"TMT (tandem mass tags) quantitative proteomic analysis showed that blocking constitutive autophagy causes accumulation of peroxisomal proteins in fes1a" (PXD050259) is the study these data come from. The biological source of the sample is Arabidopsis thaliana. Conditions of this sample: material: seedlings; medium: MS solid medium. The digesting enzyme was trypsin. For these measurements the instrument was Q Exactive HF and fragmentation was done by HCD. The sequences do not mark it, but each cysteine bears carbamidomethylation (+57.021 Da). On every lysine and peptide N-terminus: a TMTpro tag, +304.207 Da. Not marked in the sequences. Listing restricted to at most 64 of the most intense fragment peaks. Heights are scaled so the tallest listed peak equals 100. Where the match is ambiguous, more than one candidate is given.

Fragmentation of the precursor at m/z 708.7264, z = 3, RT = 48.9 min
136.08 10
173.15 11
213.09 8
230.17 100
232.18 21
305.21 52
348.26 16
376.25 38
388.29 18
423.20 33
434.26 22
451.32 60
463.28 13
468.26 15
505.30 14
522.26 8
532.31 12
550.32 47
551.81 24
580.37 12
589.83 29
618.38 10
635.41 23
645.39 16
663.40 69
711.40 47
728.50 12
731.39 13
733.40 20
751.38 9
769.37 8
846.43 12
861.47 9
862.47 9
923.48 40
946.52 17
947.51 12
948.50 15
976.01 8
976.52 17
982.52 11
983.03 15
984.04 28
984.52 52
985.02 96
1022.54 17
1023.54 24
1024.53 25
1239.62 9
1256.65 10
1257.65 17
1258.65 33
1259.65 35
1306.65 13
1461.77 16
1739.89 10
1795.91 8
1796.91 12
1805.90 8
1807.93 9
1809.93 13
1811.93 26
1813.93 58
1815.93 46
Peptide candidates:
* ASSIPADRVPDMEK (very strong, 99%)
Molecular formula: C79[13C]14H156N20[15N]4O29S; Precursor mass error: +1.5 ppm; Measured neutral mass: 2123.157 Da; Specificity: one end was not made by the enzyme; Stretches of unproven order: P5-D7, P10-D11
Matched peaks:
136.08 10 ?
173.15 11 ?
213.09 8 ?
230.17 100 ?
232.18 21 ?
305.21 52 tag ion
348.26 16 a1
376.25 38 b1
388.29 18 ?
423.20 33 ?
434.26 22 ?
451.32 60 y1
463.28 13 b2
468.26 15 int. DRVP
505.30 14 ?
522.26 8 ?
532.31 12 b3-H2O
550.32 47 b3
551.81 24 b8++
580.37 12 y2
589.83 29 y7++
618.38 10 ?
635.41 23 a4
645.39 16 b4-H2O
663.40 69 b4
711.40 47 y3
728.50 12 ?
731.39 13 y10++
733.40 20 ?
751.38 9 ?
769.37 8 ?
846.43 12 ?
861.47 9 ?
862.47 9 ?
923.48 40 y5
946.52 17 b7
947.51 12 ?
948.50 15 ?
976.01 8 ?
976.52 17 ?
982.52 11 ?
983.03 15 ?
984.04 28 ?
984.52 52 ?
985.02 96 ?
1022.54 17 ?
1023.54 24 ?
1024.53 25 ?
1239.62 9 ?
1256.65 10 ?
1257.65 17 ?
1258.65 33 ?
1259.65 35 ?
1306.65 13 ?
1461.77 16 y10
1739.89 10 ?
1795.91 8 ?
1796.91 12 ?
1805.90 8 ?
1807.93 9 ?
1809.93 13 ?
1811.93 26 ?
1813.93 58 ?
1815.93 46 ?